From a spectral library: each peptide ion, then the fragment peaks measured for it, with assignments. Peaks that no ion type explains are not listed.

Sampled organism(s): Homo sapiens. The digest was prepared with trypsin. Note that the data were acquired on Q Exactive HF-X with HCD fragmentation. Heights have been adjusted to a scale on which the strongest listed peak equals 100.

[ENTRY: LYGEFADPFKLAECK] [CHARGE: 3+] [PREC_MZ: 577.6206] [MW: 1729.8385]
120.081,56 [F immonium]
129.102,38 [y1-H2O]
130.086,7 [y1-NH3]
136.076,100 [Y immonium]
147.112,15 [y1]
249.159,62 [a2]
250.122,22 [y2]
277.154,9 [b2]
334.137,25 [internal GEF]
350.133,8 [internal YGE]
373.223,6 [internal PFK]
379.162,4 [y3]
450.199,5 [y4]
468.252,17 [y8++]
561.288,8 [y10++]
563.285,7 [y5]
634.821,14 [y11++]
691.369,7 [y6]
727.851,21 [y13++]
809.379,7 [y14++]
809.881,8 [y14++ iso1]
917.475,7 [y8-H2O]
935.498,33 [y8]
1050.530,11 [y9]
1121.569,13 [y10]
Estimated confidence: 0.99

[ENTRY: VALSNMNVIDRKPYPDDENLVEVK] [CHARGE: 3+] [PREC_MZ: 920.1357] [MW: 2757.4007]
246.181,100 [y2]
284.197,38 [b3]
357.213,34 [y3-H2O]
375.223,40 [y3]
464.251,31 [y8-H2O++]
474.296,21 [y4]
579.284,28 [y10++]
825.743,21 [y21+++]
830.450,26 [y7]
851.448,46 [y14++]
908.953,20 [y15++]
914.465,41 [precursor-NH3+++]
945.474,29 [y8]
965.497,43 [y16++]
1015.025,26 [y17++]
1072.052,59 [y18++]
1137.563,29 [y19++]
1138.072,44 [y19++ iso1]
1143.053,22 [b20++]
1157.570,88 [y10]
1194.580,36 [y20++]
1229.594,22 [y21-NH3++]
1238.114,79 [y21++]
1257.104,31 [b22++]
1294.634,26 [y22++]
1341.701,28 [b12]
1417.672,38 [y12]
Estimated confidence: 0.90

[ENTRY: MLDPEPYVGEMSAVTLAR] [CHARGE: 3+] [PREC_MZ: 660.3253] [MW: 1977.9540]
136.075,100 [Y immonium]
175.119,42 [y1]
217.135,44 [a2]
245.130,11 [b2]
246.154,16 [y2]
360.153,15 [b3]
460.284,28 [y4]
559.350,40 [y5]
586.244,16 [b5]
630.389,30 [y6]
697.346,9 [y13++]
717.427,70 [y7]
846.363,19 [b7]
848.451,28 [y8]
1034.511,26 [y10]
1131.500,12 [b10]
Estimated confidence: 0.99